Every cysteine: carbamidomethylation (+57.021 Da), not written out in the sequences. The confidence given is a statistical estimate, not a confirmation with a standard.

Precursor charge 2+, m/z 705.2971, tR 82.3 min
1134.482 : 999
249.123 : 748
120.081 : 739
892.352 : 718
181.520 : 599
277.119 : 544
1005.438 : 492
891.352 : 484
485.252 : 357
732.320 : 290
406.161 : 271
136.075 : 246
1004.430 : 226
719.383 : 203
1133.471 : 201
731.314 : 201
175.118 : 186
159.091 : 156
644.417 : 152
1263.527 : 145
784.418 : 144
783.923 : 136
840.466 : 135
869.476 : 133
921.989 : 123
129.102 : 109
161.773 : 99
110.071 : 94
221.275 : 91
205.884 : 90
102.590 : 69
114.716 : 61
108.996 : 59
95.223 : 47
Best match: FEELCMDYFR
Est. probability: 99%
Modified residues: only the fixed ones
Matched intensity: 45%
Backbone bonds with an ion: 6 of 9
Source protein: Heat shock protein HSP70 (HSP70, A0A125YXI9)
Location: 304-313
Precursor neutral mass: 1408.580 Da
Annotated peaks: a2 at 249.123 | imm. F at 120.081 | b2 at 277.119 | y6 at 891.352 | y3 at 485.252 | b3 at 406.161 | imm. Y at 136.075 | y7 at 1004.430 | y8 at 1133.471 | y5 at 731.314 | y1 at 175.118

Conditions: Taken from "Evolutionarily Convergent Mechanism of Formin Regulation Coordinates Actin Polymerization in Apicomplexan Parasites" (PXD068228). Sample origin: Toxoplasma gondii ME49. Recorded for this sample: strain: ME49; extract: in-gel tryptic digest. The protease here was trypsin. The instrument used was Orbitrap Eclipse.